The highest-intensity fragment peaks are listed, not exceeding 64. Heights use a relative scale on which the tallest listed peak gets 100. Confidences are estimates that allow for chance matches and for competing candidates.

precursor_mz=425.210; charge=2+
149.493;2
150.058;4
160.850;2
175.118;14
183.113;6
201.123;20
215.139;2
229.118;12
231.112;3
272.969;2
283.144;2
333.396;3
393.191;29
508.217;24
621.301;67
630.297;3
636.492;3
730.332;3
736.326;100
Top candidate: IDLDSMR
Estimated probability: 0.99
Modified residues: none
Elemental formula: C34H60N10O13S
Intensity explained: 88%
Backbone bonds with an ion: 5 of 6
Taxon: Homo sapiens
Measured neutral mass: 848.405 Da
Specificity: one end was not made by the enzyme
Order not shown by the fragments: S5-M6
Fragment matches:
149.493;2 n/a
150.058;4 n/a
160.850;2 n/a
175.118;14 y1
183.113;6 n/a
201.123;20 a2
215.139;2 n/a
229.118;12 b2
231.112;3 n/a
272.969;2 n/a
283.144;2 n/a
333.396;3 n/a
393.191;29 y3
508.217;24 y4
621.301;67 y5
630.297;3 n/a
636.492;3 n/a
730.332;3 n/a
736.326;100 y6

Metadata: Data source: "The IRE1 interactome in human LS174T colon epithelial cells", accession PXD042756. The sample was prepared from Homo sapiens. Conditions of this sample: strain: LS174T; material: colon epithelial cell line. The proteins underwent trypsin digestion. Instrument used: Q Exactive. Note that fragments of known charge are reported as if singly charged.